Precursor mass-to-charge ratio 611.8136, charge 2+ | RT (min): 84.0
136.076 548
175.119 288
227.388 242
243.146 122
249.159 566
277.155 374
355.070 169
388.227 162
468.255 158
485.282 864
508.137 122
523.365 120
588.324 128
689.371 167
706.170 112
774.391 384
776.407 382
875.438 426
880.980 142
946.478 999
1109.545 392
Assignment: IYATGEWLNR (confidence 99%)
Modified residues: none; Theoretical neutral mass: 1221.6142 Da; Mass error: -1.3 ppm; Cleavages seen: 6 of 9; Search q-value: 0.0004; From protein: GTPase Der (der, Q04J64); Location: 42-51; Species: Streptococcus pneumoniae; Neutral mass: 1221.613 Da; Stretches of unproven order: G5-E6, W7-N9
Interpreted peaks: 136.076 imm. Y; 175.119 y(1); 249.159 a(2); 277.155 b(2); 588.324 y(4); 774.391 y(6); 875.438 y(7); 946.478 y(8); 1109.545 y(9)

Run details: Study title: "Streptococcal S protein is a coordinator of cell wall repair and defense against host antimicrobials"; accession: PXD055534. Taxon: Streptococcus pneumoniae D39. The study examines how the conserved streptococcal S protein (Ess) coordinates cell wall repair and modification in Streptococcus pneumoniae. Proteins interacting with the S protein were identified by GFP-Trap pull-down of a GFP-Ess fusion strain compared with a strain expressing GFP alone as a negative control, followed by LC-MS/MS. Digest: trypsin. The spectra were recorded on Orbitrap Exploris 480.